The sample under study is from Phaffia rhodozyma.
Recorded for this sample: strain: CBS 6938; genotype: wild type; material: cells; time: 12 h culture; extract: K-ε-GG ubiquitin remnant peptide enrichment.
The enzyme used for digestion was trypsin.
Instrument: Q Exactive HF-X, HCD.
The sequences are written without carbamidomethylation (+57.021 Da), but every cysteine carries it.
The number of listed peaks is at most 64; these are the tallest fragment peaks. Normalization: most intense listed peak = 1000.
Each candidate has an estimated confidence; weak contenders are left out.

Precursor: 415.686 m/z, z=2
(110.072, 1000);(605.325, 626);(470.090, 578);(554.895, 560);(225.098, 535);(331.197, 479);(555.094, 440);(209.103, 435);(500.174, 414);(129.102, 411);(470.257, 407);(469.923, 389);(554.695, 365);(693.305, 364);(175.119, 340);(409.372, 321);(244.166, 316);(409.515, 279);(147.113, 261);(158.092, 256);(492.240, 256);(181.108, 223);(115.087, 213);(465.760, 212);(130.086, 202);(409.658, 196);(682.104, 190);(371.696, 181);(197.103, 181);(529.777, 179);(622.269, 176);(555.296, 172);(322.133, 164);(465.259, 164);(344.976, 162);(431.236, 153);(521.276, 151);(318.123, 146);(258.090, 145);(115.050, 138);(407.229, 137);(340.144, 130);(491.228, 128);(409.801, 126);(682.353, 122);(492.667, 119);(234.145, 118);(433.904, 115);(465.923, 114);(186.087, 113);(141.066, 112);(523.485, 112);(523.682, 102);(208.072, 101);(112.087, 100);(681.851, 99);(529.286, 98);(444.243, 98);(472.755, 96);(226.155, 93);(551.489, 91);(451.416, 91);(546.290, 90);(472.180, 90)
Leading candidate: HAMCPSK
How sure: high
Other contenders: nothing close
Calculated mass: 829.3575 Da
Source protein: Uncharacterized protein (A0A0F7SQ99)
Residues: 25-31
Stretches of unproven order: none
Peak labels: 110.072 = immonium H, 129.102 = y1-H2O, 130.086 = y1-NH3, 147.113 = y1, 181.108 = a2, 209.103 = b2, 234.145 = y2, 322.133 = b3-H2O, 331.197 = y3, 340.144 = b3, 472.180 = a4, 491.228 = y4, 500.174 = b4, 622.269 = y5, 693.305 = y6